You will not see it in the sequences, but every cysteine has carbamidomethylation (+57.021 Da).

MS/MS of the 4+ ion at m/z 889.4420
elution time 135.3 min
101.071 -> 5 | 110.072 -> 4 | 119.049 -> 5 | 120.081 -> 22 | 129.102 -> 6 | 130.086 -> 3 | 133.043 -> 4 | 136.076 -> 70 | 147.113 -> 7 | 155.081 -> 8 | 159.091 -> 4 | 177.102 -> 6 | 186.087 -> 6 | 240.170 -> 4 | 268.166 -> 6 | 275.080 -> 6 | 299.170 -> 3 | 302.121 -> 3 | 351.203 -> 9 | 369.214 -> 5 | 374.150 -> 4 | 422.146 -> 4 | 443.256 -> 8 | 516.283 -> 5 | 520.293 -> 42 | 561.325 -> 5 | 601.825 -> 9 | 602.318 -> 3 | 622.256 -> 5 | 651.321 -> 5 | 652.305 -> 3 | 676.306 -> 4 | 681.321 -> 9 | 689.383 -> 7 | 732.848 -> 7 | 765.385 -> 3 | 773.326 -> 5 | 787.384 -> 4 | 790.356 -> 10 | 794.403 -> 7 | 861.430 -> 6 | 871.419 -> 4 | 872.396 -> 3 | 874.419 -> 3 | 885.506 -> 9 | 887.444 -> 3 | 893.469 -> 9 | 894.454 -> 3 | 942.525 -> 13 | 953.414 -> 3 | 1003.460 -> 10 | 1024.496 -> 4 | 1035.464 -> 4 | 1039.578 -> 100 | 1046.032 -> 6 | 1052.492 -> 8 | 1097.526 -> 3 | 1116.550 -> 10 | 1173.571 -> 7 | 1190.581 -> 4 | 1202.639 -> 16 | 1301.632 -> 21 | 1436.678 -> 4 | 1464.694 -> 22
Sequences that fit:
* GFFNALHSELGQYPGITFCNVYPGPVQSDIVK - 90%
Precursor mass error: +1.4 ppm
Bonds covered: 14 of 31
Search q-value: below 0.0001
Protein: Dehydrogenase/reductase SDR family member 7 (Dhrs7, Q9CXR1)
Protein's organism: Mus musculus
Observed mass: 3553.739 Da
Labelled peaks: 1039.578 (y10) | 136.076 (imm(Y)) | 520.293 (y10 2+) | 120.081 (imm(F)) | 1464.694 (b13) | 1301.632 (b12) | 1202.639 (y11) | 942.525 (y9) | 1116.550 (b10) | 1003.460 (b9) | 351.203 (internal-PGPV) | 601.825 (y11 2+) | 885.506 (y8) | 443.256 (y8 2+) | 155.081 (internal-PG) | 147.113 (y1) | 689.383 (y6) | 1173.571 (b11) | 732.848 (b13 2+) | 129.102 (y1-H2O) | 1046.032 (y19 2+) | 177.102 (a2) | 275.080 (internal-CN) | 186.087 (internal-NA) | 268.166 (internal-PGI) | 651.321 (b12 2+) | 516.283 (internal-PGITF) | 101.071 (imm(Q)) | 369.214 (internal-PGIT) | 561.325 (y5) | 133.043 (imm(C(cam))) | 787.384 (b7) | 374.150 (internal-CNV) | 110.072 (imm(H)) | 299.170 (internal-NAL) | 130.086 (y1-NH3) | 874.419 (b8)

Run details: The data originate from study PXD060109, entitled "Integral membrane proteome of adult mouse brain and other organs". Species sampled: Mus musculus. Sample conditions: genotype: wild type; material: bladder; extract: integral membrane fraction (carbonate-extracted); time: adult. For digestion, trypsin was used.